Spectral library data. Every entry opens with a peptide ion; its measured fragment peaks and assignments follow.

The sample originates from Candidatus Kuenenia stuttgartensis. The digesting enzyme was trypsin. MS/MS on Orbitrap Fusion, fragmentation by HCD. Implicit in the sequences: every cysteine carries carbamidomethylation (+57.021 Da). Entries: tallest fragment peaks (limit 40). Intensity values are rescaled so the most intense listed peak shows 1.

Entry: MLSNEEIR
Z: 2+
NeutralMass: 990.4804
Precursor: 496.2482
m_z: [129.10,130.09,136.08,143.12,147.11,169.13,172.12,175.12,178.05,197.13,210.03,215.14,217.14,240.14,244.13,245.13,258.15,276.16,288.20,343.24,389.24,417.25,436.19,532.28,537.24,546.29,549.27,603.29,650.33,660.33,666.36,716.38,726.45,747.37,765.37,817.42,842.44,845.42,855.50,860.45]
ab: [0.26,0.10,0.27,0.03,0.15,0.03,0.16,0.10,0.08,0.06,0.05,0.07,0.61,0.03,0.03,0.09,0.09,0.06,0.10,0.04,0.04,0.05,0.03,0.06,0.04,0.06,0.05,0.39,0.08,0.11,0.03,0.11,0.04,1.00,0.04,0.06,0.03,0.14,0.04,0.23]
ion: [null,null,null,null,null,null,null,"y1",null,null,null,null,"a2",null,null,"b2",null,null,"y2",null,null,"y3",null,null,null,"y4",null,null,null,"y5",null,null,null,"y6",null,null,"y7-18",null,null,"y7"]
Match probability: 0.99

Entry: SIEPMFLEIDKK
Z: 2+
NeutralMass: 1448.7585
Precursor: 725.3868
m_z: [129.10,147.11,153.10,173.13,178.05,201.11,201.12,205.10,229.10,233.10,275.21,330.17,340.13,346.18,376.17,390.24,459.21,487.20,503.32,560.81,600.29,616.33,618.30,632.36,648.33,731.38,745.45,761.42,846.41,890.46,892.52,974.51,1005.49,1023.56,1102.60,1104.56,1120.61,1217.64,1231.65,1249.66]
ab: [0.08,0.06,0.04,1.00,0.06,0.11,0.51,0.06,0.11,0.10,0.19,0.09,0.11,0.06,0.09,0.07,0.08,0.10,0.10,0.42,0.06,0.31,0.14,0.17,0.08,0.07,0.22,0.05,0.16,0.04,0.34,0.08,0.15,0.18,0.04,0.11,0.95,0.06,0.10,0.22]
ion: ["y1-18","y1",null,"a2",null,"int(PM-28)","b2",null,"int(PM)",null,"y2","b3",null,null,"int(PMF)","y3",null,null,"y4","y9^2+",null,"y10-18^2+","int(PMFLE)","y5",null,"int(PMFLEI)","y6",null,null,null,"y7",null,null,"y8","y9-18",null,"y9",null,"y10-18","y10"]
Match probability: 0.99